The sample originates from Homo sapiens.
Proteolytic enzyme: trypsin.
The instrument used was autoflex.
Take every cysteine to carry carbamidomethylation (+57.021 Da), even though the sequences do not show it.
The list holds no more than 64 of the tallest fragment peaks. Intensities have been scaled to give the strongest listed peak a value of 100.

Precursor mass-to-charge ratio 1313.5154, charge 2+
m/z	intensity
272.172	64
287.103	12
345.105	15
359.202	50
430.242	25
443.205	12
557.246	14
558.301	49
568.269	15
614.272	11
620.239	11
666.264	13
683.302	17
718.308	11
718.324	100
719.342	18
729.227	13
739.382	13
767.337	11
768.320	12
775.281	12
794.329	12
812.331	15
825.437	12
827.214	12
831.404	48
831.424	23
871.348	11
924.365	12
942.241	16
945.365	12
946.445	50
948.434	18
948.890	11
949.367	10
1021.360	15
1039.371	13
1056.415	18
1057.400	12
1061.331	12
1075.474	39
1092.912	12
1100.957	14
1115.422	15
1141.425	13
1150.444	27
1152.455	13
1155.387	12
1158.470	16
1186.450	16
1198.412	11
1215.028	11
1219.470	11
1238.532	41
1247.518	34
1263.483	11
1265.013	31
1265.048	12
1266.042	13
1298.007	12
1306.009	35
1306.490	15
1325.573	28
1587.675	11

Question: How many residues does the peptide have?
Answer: Peptide length = 22 residues.

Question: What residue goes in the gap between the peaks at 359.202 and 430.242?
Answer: With a residue mass of 71.037, alanine (A) matches the gap of 71.040.

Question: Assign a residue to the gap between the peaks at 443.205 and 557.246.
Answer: The gap is 114.041, which matches asparagine (N), residue mass 114.043.

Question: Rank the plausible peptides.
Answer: LVDDNGS(+79.97)EEDFSYEDLCQASPR (99%)

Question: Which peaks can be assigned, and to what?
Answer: 272.172 [y2]; 345.105 [DDN internal]; 359.202 [y3]; 430.242 [y4]; 443.205 [b4]; 557.246 [b5]; 558.301 [y5]; 614.272 [b6]; 683.302 [b7-98]; 718.324 [y6]; 794.329 [y13^2]; 812.331 [b8-98]; 831.424 [y7]; 946.445 [y8]; 1021.360 [b9-18]; 1039.371 [b9]; 1056.415 [b10-98]; 1075.474 [y9]; 1100.957 [y19-98^2]; 1141.425 [y19-17^2]; 1158.470 [y20-98^2]; 1238.532 [y10]; 1325.573 [y11]; 1587.675 [y13]

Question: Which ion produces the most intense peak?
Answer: At m/z 718.324: y6, corresponding to the last 6 residues (CQASPR), charge 1+.

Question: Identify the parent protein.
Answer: Spermatogenesis-associated protein 13 (SPATA13, Q96N96), residues 108 to 129.

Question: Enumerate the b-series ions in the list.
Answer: b4, b5, b6 and b9.